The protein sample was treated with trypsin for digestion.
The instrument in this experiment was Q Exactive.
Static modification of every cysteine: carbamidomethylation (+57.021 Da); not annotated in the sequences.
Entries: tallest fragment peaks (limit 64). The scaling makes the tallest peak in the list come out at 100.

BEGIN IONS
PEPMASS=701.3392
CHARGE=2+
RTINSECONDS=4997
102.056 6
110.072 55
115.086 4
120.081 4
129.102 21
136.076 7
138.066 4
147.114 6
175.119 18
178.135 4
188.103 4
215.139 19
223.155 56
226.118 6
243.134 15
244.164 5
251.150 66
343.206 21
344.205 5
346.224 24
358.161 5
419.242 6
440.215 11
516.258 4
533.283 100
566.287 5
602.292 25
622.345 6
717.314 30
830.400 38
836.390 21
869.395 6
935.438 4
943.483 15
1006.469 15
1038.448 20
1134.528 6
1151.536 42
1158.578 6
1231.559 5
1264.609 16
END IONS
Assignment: HLLSDSTDPFNR (prob. 99%)
Modified residues: none
Chemical formula: C60H92N18O21
Calculated mass: 1400.6684 Da
Precursor error: -3.3 ppm
Neutral mass: 1400.664 Da
Order not fixed by the main ion series: S4-D5, S6-D8, P9-N11
Matched peaks: 110.07 [Imm-H]; 120.08 [Imm-F]; 175.12 [y1]; 223.16 [a2]; 251.15 [b2]; 346.22 [b3-H2O]; 516.26 [y4-NH3]; 533.28 [y4]; 566.29 [b5]; 836.39 [y7]; 869.40 [b8]; 1038.45 [y9]; 1151.54 [y10]; 1264.61 [y11]